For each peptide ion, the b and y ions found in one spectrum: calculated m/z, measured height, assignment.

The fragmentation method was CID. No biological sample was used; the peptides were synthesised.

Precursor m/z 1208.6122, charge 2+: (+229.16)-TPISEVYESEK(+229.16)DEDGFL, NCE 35
    541.355:3 b3
    628.387:2 b4
    757.429:9 b5
    830.401:2 y12^2+
    856.498:11 b6
    861.472:7 b11^2+
    894.922:3 y13^2+
    918.985:36 b12^2+
    938.438:2 y14^2+
    983.507:9 b13^2+
    994.981:2 y15^2+
    1019.561:7 b7
    1041.020:100 b14^2+
    1043.507:7 y16^2+
    1052.546:11 y7
    1069.531:11 b15^2+
    1143.065:39 b16^2+
    1148.604:15 b8
    1181.589:7 y8
    1235.636:2 b9
    1268.621:10 y9
    1364.678:4 b10
    1397.663:4 y10
    1560.727:13 y11
    1659.795:4 y12
    1788.838:2 y13
    1875.870:5 y14

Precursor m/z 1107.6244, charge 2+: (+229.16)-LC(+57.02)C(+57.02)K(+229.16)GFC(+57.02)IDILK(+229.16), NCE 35
    343.254:5 b1
    376.276:100 y1
    489.360:15 y2
    495.796:4 y6^2+
    503.285:2 b2
    597.841:1 y8^2+
    602.444:75 y3
    612.835:1 b6^2+
    663.316:4 b3
    692.851:4 b7^2+
    717.471:13 y4
    749.393:7 b8^2+
    776.470:15 y9^2+
    806.906:73 b9^2+
    830.555:12 y5
    856.486:6 y10^2+
    863.448:29 b10^2+
    919.990:16 b11^2+
    936.501:19 y11^2+
    990.586:9 y6
    1020.573:25 b4
    1077.595:19 b5
    1137.654:5 y7
    1194.675:16 y8
    1224.663:14 b6
    1384.694:5 b7
    1497.778:14 b8
    1551.933:6 y9
    1612.805:98 b9
    1711.964:5 y10
    1725.889:20 b10
    1838.973:38 b11
    1871.995:11 y11

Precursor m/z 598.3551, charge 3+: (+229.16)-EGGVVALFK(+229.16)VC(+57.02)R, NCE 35
    175.119:7 y1
    335.150:11 y2
    359.213:18 b1
    396.242:7 y4^2+
    416.234:5 b2
    434.218:13 y3
    469.776:12 y5^2+
    473.256:9 b3
    526.318:15 y6^2+
    561.836:33 y7^2+
    572.324:43 b4
    611.371:16 y8^2+
    660.905:3 y9^2+
    671.393:37 b5
    680.424:100 b9^2+
    689.416:18 y10^2+
    717.926:82 y11^2+
    729.958:72 b10^2+
    742.430:47 b6
    791.476:11 y4
    809.973:97 b11^2+
    855.514:20 b7
    938.544:14 y5
    1002.582:5 b8
    1051.628:7 y6
    1122.666:9 y7
    1221.734:3 y8
    1320.802:1 y9

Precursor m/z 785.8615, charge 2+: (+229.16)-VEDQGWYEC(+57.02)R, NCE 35
    329.239:9 b1
    335.150:21 y2
    458.281:16 b2
    464.192:2 y3
    573.308:100 b3
    627.255:6 y4
    701.367:8 b4
    758.388:11 b5
    813.335:3 y5
    870.356:11 y6
    944.468:22 b6
    998.415:78 y7
    1107.531:13 b7
    1113.442:15 y8
    1236.573:32 b8
    1242.484:16 y9
    1396.604:6 b9

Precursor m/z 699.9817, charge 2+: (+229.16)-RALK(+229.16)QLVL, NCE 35
    344.254:7 y3
    386.271:6 b1
    457.308:1 b2
    464.329:8 b4^2+
    472.313:2 y4
    507.350:2 y7^2+
    528.358:29 b5^2+
    570.393:31 b3
    584.900:83 b6^2+
    634.434:100 b7^2+
    829.571:4 y5
    927.650:2 b4
    942.655:3 y6
    1013.692:12 y7
    1055.709:2 b5
    1168.793:2 b6

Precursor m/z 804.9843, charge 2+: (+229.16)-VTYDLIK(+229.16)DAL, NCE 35
    329.239:9 b1
    430.286:6 b2
    593.350:4 b3
    646.405:21 b7^2+
    675.424:12 y4
    703.918:100 b8^2+
    708.377:46 b4
    739.437:37 b9^2+
    788.508:7 y5
    821.461:8 b5
    901.592:36 y6
    934.545:9 b6
    1016.619:8 y7
    1179.682:7 y8
    1280.730:22 y9

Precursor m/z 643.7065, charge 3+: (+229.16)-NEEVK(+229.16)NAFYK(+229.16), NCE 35
    188.642:1 y1^2+
    344.213:12 b1
    376.276:25 y1
    473.256:26 b2
    529.816:31 b5^2+
    539.339:48 y2
    586.837:78 b6^2+
    602.298:37 b3
    614.876:40 y6^2+
    622.356:100 b7^2+
    664.411:42 y7^2+
    686.407:48 y3
    695.890:47 b8^2+
    701.367:15 b4
    728.932:34 y8^2+
    757.445:26 y4
    777.422:22 b9^2+
    793.453:21 y9^2+
    871.488:26 y5
    1058.625:2 b5
    1172.668:3 b6
    1228.745:1 y6
    1243.705:2 b7
    1390.773:2 b8
    1553.836:1 b9

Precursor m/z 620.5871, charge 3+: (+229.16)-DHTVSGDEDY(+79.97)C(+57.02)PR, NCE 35
    175.119:3 y1
    241.632:12 b2^2+
    272.172:11 y2
    292.156:23 b3^2+
    338.120:3 y4^2+
    341.690:24 b4^2+
    345.197:14 b1
    385.206:31 b5^2+
    395.633:5 y5^2+
    413.716:8 b6^2+
    432.202:16 y3
    460.154:10 y6^2+
    471.230:79 b7^2+
    482.256:30 b2
    517.668:17 y7^2+
    535.751:44 b8^2+
    546.179:29 y8^2+
    583.304:48 b3
    589.695:100 y9^2+
    593.265:69 b9^2+
    639.229:9 y10^2+
    675.232:39 y4
    682.372:43 b4
    689.753:5 y11^2+
    714.780:14 b10^2+
    758.282:5 y12^2+
    769.404:13 b5
    790.259:55 y5
    794.795:16 b11^2+
    826.426:7 b6
    843.321:7 b12^2+
    919.302:16 y6
    941.453:6 b7
    1034.328:13 y7
    1091.350:22 y8
    1178.382:57 y9
    1277.450:2 y10

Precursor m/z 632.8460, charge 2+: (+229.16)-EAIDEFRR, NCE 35
    304.169:1 y4^2+
    331.220:5 y2
    359.213:13 b1
    418.225:2 y6^2+
    430.250:5 b2
    453.743:5 y7^2+
    478.288:14 y3
    543.334:8 b3
    545.790:22 b7^2+
    607.331:54 y4
    658.361:87 b4
    722.358:3 y5
    787.404:28 b5
    835.442:2 y6
    906.479:12 y7
    934.472:4 b6
    1090.573:100 b7

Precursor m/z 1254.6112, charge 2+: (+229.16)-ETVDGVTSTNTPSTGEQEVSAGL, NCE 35
    460.260:1 b2
    559.329:4 b3
    674.356:7 b4
    703.362:3 y7
    731.377:3 b5
    830.446:25 b6
    889.426:5 y9
    931.493:17 b7
    990.474:4 y10
    1018.525:10 b8
    1077.506:1 y11
    1119.573:14 b9
    1174.559:66 y12
    1233.616:17 b10
    1275.606:9 y13
    1334.664:100 b11
    1389.649:11 y14
    1490.697:9 y15
    1518.749:4 b13
    1577.729:6 y16
    1619.796:8 b14
    1678.777:11 y17
    1949.893:2 y20

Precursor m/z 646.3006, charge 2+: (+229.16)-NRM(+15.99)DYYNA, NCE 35
    204.098:2 y2
    344.213:2 b1
    381.692:67 b4^2+
    463.224:14 b5^2+
    500.314:6 b2
    530.225:13 y4
    544.755:19 b6^2+
    601.777:100 b7^2+
    762.377:23 b4
    925.440:4 b5
    948.388:2 y7
    1088.503:6 b6

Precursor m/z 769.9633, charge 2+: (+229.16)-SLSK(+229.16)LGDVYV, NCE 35
    317.202:1 b1
    430.286:1 b2
    494.334:3 b5^2+
    522.845:2 b6^2+
    580.358:100 b7^2+
    629.892:30 b8^2+
    711.424:23 b9^2+
    874.576:1 b4
    1109.640:2 y8
    1222.724:1 y9